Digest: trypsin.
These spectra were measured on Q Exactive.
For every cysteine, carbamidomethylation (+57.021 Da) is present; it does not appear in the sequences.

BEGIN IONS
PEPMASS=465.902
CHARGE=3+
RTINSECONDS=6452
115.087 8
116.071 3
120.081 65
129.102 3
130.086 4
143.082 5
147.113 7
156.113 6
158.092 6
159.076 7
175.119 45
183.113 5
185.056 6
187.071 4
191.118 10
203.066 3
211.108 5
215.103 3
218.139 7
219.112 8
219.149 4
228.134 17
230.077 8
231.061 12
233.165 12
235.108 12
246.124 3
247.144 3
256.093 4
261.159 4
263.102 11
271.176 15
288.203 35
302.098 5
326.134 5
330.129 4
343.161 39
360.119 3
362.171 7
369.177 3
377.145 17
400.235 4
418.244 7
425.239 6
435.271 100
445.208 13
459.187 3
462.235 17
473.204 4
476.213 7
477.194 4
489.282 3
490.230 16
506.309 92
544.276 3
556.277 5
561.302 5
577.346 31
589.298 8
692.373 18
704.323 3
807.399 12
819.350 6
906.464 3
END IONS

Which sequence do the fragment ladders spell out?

Precursor (3+) at m/z 465.902: neutral mass 1394.684 Da.

Starting from water plus a proton (19.018), the y series reads from the C-terminus:
y1 175.119: +156.101 = R
y2 288.203: +113.084 = L/I
y3 435.271: +147.068 = F
y4 506.309: +71.038 = A
y5 577.346: +71.037 = A
y6 692.373: +115.027 = D
y7 807.399: +115.026 = D
y8 906.464: +99.065 = V
Delta (MH+ - last y): 489.23 = unidentified residues

Series: b; read from: N-terminus; start: a proton (1.007):
b2 228.134: +227.127 = a gap (could be A + R, or L/I + N, or Q + V, in either order)
b3 343.161: +115.027 = D
b4 490.230: +147.069 = F
b5 589.298: +99.068 = V
b6 704.323: +115.025 = D
b7 819.350: +115.027 = D

The steps fix (227.127 Da)DFVDDAAFLR, where a mass stands for residues that they leave open. Leu and Ile weigh the same, so both are written L.

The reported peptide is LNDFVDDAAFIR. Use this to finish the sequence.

227.127 Da is LN, whose residues add up to 227.127.
The whole peptide comes to 1394.683 Da, against 1394.684 measured.

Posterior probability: 99%
Annotation: y1 175.119; y2 288.203; y3 435.271; y3^2 218.139; y4 506.309; y5 577.346; y6 692.373; y7 807.399; y8 906.464; b2 228.134; b3 343.161; b4 490.230; b5 589.298; b6 704.323; b7 819.350; y1-NH3 158.092; y2-NH3 271.176; y3-NH3 418.244; y4-NH3 489.282; b2-NH3 211.108; b3-NH3 326.134; b4-NH3 473.204; a4 462.235; a5 561.302; internal AA-CO 115.087; internal AA 143.082; internal DA-CO 159.076; internal DA 187.071; internal AF-CO 191.118; internal DD-CO 203.066; internal VD 215.103; internal AF 219.112; internal FV-CO 219.149; internal ND 230.077; internal DD 231.061; internal FI-CO 233.165; internal DF-CO 235.108; internal FV 247.144; internal FI 261.159; internal DF 263.102; internal DDA 302.098; internal VDD 330.129; internal DFV 362.171; internal NDF 377.145; internal NDFV 476.213; immonium F 120.081